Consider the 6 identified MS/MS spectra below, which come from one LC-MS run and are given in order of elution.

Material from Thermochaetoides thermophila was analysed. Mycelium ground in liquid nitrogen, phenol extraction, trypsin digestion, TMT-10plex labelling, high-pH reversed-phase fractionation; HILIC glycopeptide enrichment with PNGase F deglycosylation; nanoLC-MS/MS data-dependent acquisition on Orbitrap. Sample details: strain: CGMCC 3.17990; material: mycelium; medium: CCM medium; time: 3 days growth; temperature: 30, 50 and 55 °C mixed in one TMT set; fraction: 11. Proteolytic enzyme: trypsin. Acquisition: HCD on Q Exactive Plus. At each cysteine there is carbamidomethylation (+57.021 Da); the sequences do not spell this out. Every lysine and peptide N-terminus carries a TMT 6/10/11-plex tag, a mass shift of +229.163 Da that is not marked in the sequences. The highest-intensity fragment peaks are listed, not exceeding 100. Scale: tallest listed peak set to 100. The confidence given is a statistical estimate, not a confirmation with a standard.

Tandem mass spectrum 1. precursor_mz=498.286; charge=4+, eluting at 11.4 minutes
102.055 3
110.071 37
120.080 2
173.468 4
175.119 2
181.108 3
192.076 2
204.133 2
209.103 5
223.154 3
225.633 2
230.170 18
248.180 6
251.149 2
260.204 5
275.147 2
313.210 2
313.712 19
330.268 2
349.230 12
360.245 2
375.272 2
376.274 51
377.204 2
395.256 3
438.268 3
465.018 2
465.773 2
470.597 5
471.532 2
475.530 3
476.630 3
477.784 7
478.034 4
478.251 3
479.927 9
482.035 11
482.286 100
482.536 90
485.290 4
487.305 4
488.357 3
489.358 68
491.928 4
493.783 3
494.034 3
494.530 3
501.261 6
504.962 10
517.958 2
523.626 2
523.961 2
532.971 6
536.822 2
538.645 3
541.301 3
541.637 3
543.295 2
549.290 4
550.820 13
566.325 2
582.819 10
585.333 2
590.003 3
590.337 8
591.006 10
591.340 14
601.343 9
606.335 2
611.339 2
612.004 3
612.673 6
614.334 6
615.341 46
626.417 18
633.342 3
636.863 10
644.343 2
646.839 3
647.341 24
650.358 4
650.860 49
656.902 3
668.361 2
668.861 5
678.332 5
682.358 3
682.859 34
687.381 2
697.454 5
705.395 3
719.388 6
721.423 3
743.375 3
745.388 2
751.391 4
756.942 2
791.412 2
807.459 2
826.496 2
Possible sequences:
#1 M[+15.9949]TAEEKEAHLK: 99%
Modifications: oxidation on M1
Molecular formula: C78[13C]12H151N18[15N]3O26S
Matched intensity: 62%
Interpreted peaks: 102.06 -> imm E | 110.07 -> imm H | 230.17 -> intact tag | 313.71 -> y3²⁺ | 349.23 -> y4²⁺ | 376.27 -> y1 | 377.20 -> b1 | 395.26 -> y6³⁺ | 438.27 -> y7³⁺ | 478.25 -> b2 | 482.29 -> parent-CH4SO⁴⁺ | 482.54 -> parent-CH4SO⁴⁺ M+1 | 485.29 -> b3-CH4SO | 489.36 -> y2 | 493.78 -> parent-H2O⁴⁺ | 494.03 -> parent-H2O⁴⁺ M+1 | 501.26 -> b9³⁺ | 504.96 -> y9³⁺ | 538.65 -> y10³⁺ | 549.29 -> b3 | 582.82 -> b6²⁺ | 614.33 -> b4-CH4SO | 626.42 -> y3 | 647.34 -> b7²⁺ | 656.90 -> y7²⁺ | 678.33 -> b4 | 682.86 -> b8²⁺ | 687.38 -> int. AEEK | 697.45 -> y4 | 721.42 -> y8²⁺ | 743.38 -> b5-CH4SO | 745.39 -> int. EEKE | 751.39 -> b9²⁺ | 756.94 -> y9²⁺ | 807.46 -> y10²⁺ | 826.50 -> y5

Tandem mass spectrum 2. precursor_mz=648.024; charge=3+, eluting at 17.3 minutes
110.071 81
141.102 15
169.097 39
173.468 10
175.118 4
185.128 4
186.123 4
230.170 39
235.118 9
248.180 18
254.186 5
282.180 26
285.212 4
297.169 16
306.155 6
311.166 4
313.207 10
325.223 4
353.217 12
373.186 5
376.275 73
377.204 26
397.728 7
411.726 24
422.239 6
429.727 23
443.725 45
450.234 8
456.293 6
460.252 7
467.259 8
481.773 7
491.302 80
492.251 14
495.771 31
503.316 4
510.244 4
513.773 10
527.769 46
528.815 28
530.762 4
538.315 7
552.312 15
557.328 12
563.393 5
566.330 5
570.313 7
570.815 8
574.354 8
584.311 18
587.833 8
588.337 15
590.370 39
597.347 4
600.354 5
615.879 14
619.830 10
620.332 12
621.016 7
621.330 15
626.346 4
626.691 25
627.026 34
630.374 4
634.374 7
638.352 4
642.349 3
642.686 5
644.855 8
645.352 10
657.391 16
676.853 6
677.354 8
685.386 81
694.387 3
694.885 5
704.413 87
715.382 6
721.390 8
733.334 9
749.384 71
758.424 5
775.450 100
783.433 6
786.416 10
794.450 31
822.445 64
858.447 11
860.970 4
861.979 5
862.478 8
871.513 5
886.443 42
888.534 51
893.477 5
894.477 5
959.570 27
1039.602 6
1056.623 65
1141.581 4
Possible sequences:
#1 M[+15.9949]PFQHPALANVDK: 99%
Modifications: oxidation on M1
Molecular formula: C82[13C]8H142N20[15N]2O23S
Matched intensity: 76%
Interpreted peaks: 110.07 -> imm H | 141.10 -> int. PA-CO | 169.10 -> int. PA | 185.13 -> int. AL | 230.17 -> intact tag | 235.12 -> int. HP | 282.18 -> int. PAL | 306.16 -> int. HPA | 353.22 -> int. PALA | 373.19 -> int. PFQ | 376.28 -> y1 | 377.20 -> b1 | 443.73 -> b5²⁺ | 467.26 -> int. PALAN | 491.30 -> y2 | 492.25 -> b6²⁺ | 510.24 -> int. PFQH | 527.77 -> b7²⁺ | 528.82 -> y8²⁺ | 557.33 -> b3-CH4SO | 566.33 -> int. PALANV | 584.31 -> b8²⁺ | 588.34 -> y9-H2O²⁺ | 590.37 -> y3 | 597.35 -> y9²⁺ | 619.83 -> b9²⁺ | 620.33 -> b9²⁺ M+1 | 621.33 -> b3 | 626.69 -> parent-CH4SO³⁺ | 627.03 -> parent-CH4SO³⁺ M+1 | 642.35 -> parent-NH3³⁺ | 642.69 -> parent-NH3³⁺ M+1 | 676.85 -> b10²⁺ | 677.35 -> b10²⁺ M+1 | 685.39 -> b4-CH4SO | 704.41 -> y4 | 721.39 -> a4 | 749.38 -> b4 | 758.42 -> y5-NH3 | 775.45 -> y5 | 783.43 -> y12²⁺ | 822.45 -> b5-CH4SO | 858.45 -> a5 | 871.51 -> y6-NH3 | 886.44 -> b5 | 888.53 -> y6 | 959.57 -> y7 | 1039.60 -> y8-NH3 | 1056.62 -> y8

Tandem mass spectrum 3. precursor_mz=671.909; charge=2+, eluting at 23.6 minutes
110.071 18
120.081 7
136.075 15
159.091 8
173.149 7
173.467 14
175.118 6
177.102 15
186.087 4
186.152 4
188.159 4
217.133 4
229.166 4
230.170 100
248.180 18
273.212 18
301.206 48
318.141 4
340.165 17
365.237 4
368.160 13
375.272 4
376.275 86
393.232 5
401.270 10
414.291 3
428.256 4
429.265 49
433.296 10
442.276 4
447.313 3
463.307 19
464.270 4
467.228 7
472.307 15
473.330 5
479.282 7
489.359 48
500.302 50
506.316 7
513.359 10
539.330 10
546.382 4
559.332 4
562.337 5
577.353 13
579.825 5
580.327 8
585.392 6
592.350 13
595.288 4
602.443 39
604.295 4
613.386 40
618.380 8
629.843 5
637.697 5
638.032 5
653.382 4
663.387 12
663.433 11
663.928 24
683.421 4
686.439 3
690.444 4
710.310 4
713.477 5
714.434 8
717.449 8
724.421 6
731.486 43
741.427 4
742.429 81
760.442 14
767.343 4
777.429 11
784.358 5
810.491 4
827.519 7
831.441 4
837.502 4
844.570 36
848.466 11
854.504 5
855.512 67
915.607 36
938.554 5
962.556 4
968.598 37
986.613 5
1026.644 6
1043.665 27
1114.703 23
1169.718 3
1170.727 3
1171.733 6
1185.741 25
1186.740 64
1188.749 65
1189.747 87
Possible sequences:
#1 YLIANYK: 90%
Modifications: only the fixed ones
Molecular formula: C59[13C]8H105N11[15N]2O15
Matched intensity: 16%
Interpreted peaks: 136.08 -> imm Y | 230.17 -> intact tag | 365.24 -> a1 | 376.28 -> y1 | 393.23 -> b1 | 506.32 -> b2 | 539.33 -> y2 | 653.38 -> y3 | 663.39 -> parent-NH3²⁺ | 690.44 -> b4 | 724.42 -> y4 | 837.50 -> y5

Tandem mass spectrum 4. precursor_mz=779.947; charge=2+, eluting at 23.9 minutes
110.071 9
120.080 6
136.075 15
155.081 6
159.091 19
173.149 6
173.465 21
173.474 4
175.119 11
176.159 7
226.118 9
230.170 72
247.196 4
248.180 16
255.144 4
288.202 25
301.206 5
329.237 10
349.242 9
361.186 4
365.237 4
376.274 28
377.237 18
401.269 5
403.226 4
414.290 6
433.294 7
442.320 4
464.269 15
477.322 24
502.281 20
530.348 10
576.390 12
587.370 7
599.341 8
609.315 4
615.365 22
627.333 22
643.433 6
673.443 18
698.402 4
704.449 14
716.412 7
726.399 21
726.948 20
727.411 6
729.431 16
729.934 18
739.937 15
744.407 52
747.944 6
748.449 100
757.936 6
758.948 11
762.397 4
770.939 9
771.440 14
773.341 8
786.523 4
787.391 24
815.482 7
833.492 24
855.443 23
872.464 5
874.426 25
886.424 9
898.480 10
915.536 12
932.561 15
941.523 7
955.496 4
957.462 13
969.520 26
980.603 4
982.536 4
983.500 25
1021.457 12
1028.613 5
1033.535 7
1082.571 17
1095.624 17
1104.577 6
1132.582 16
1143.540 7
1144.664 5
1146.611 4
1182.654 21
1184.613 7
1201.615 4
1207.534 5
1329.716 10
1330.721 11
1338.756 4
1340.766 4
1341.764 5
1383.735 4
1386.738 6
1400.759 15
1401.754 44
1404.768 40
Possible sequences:
#1 FSYVEQVTK: 99%
Modifications: only the fixed ones
Molecular formula: C67[13C]8H117N13[15N]2O20
Matched intensity: 33%
Interpreted peaks: 120.08 -> imm F | 136.08 -> imm Y | 230.17 -> intact tag | 349.24 -> a1 | 376.27 -> y1 | 377.24 -> b1 | 464.27 -> b2 | 477.32 -> y2 | 576.39 -> y3 | 599.34 -> a3 | 627.33 -> b3 | 698.40 -> a4 | 704.45 -> y4 | 726.40 -> b4 | 770.94 -> parent-H2O²⁺ | 771.44 -> parent-NH3²⁺ | 815.48 -> y5-H2O | 833.49 -> y5 | 855.44 -> b5 | 915.54 -> y6-NH3 | 932.56 -> y6 | 983.50 -> b6 | 1082.57 -> b7 | 1095.62 -> y7 | 1182.65 -> y8

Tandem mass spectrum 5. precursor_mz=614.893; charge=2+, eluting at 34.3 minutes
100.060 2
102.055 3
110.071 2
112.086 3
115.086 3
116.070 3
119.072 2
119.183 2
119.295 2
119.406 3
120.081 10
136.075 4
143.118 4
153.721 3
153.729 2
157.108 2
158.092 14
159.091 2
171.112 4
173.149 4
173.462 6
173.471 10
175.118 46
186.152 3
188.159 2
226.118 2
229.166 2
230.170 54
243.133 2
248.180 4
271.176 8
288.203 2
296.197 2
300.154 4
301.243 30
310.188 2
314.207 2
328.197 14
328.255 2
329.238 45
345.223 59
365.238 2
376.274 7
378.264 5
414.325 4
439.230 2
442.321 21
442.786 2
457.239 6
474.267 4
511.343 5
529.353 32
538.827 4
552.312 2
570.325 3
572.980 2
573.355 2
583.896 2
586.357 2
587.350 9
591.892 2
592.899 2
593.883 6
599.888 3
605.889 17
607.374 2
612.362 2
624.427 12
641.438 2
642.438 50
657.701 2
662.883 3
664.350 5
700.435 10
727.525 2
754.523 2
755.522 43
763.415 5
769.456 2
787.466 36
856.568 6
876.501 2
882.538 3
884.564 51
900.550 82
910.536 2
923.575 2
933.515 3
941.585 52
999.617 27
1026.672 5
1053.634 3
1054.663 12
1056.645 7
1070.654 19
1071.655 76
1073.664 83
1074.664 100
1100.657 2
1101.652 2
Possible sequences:
#1 VLSILEGLR: 99%
Modifications: only the fixed ones
Molecular formula: C53[13C]4H102N13[15N]O15
Matched intensity: 62%
Interpreted peaks: 102.06 -> imm E | 112.09 -> imm R-NH3 | 143.12 -> int. GL-CO | 157.11 -> y1-H2O | 158.09 -> y1-NH3 | 171.11 -> int. GL | 175.12 -> y1 | 230.17 -> intact tag | 243.13 -> int. LE | 271.18 -> y2-NH3 | 288.20 -> y2 | 296.20 -> int. LSI-H2O | 300.15 -> int. LEG | 301.24 -> a1 | 314.21 -> int. LSI | 328.20 -> y3-NH3 | 329.24 -> b1 | 345.22 -> y3 | 414.33 -> a2 | 442.32 -> b2 | 457.24 -> y4-NH3 | 474.27 -> y4 | 511.34 -> b3-H2O | 529.35 -> b3 | 570.33 -> y5-NH3 | 587.35 -> y5 | 605.89 -> parent-H2O²⁺ | 624.43 -> b4-H2O | 642.44 -> b4 | 700.44 -> y6 | 727.53 -> a5 | 755.52 -> b5 | 769.46 -> y7-H2O | 787.47 -> y7 | 856.57 -> a6 | 882.54 -> y8-H2O | 884.56 -> b6 | 900.55 -> y8 | 923.58 -> b7-H2O | 941.59 -> b7 | 1026.67 -> a8 | 1054.66 -> b8

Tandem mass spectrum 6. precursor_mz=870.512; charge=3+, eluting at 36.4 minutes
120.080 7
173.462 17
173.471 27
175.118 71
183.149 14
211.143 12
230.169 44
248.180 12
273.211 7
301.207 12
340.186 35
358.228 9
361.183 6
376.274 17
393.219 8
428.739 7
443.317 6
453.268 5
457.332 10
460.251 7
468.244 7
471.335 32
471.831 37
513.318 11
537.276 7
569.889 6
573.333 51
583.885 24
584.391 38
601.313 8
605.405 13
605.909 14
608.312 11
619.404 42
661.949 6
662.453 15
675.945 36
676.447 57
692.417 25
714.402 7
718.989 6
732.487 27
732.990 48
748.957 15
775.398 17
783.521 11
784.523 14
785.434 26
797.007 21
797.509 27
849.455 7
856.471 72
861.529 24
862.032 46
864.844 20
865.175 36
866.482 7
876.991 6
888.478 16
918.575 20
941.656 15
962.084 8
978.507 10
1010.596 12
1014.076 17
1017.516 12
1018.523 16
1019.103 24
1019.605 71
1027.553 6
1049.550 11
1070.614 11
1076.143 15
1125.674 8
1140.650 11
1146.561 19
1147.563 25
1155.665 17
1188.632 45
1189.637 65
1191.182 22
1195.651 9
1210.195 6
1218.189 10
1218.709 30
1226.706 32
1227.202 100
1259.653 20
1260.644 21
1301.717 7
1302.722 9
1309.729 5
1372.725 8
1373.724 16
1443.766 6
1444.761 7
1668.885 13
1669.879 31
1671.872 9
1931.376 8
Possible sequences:
#1 AGLIKPQALIEELSDLVADR: 99%
Modifications: only the fixed ones
Molecular formula: C111[13C]8H203N27[15N]2O35
Matched intensity: 41%
Interpreted peaks: 175.12 -> y1 | 230.17 -> intact tag | 273.21 -> a1 | 301.21 -> b1 | 358.23 -> b2 | 361.18 -> y3 | 443.32 -> a3 | 460.25 -> y4 | 471.34 -> b5²⁺ | 573.33 -> y5 | 583.89 -> b7²⁺ | 584.39 -> b4 | 619.40 -> b8²⁺ | 675.95 -> b9²⁺ | 676.45 -> b9²⁺ M+1 | 732.49 -> b10²⁺ | 775.40 -> y7 | 797.01 -> b11²⁺ | 797.51 -> b11²⁺ M+1 | 861.53 -> b12²⁺ | 862.03 -> b12²⁺ M+1 | 864.84 -> parent-NH3³⁺ | 865.18 -> parent-NH3³⁺ M+1 | 888.48 -> y8 | 941.66 -> b5 | 1010.60 -> b15-NH3²⁺ | 1017.52 -> y9 | 1019.10 -> b15²⁺ | 1146.56 -> y10 | 1147.56 -> y10 M+1 | 1259.65 -> y11 | 1372.73 -> y12 | 1443.77 -> y13 | 1444.76 -> y13 M+1 | 1668.89 -> y15
Probable second peptide in the scan: EQNLAAPLEILPLEQIAGFASR, 3+, precursor 870.49. Ions: 537.28 -> y5 | 601.31 -> b3 | 608.31 -> y6 | 714.40 -> b4 | 785.43 -> b5 | 849.46 -> y8 | 856.47 -> b6 | 1188.63 -> y11 | 1195.65 -> b9 | 1301.72 -> y12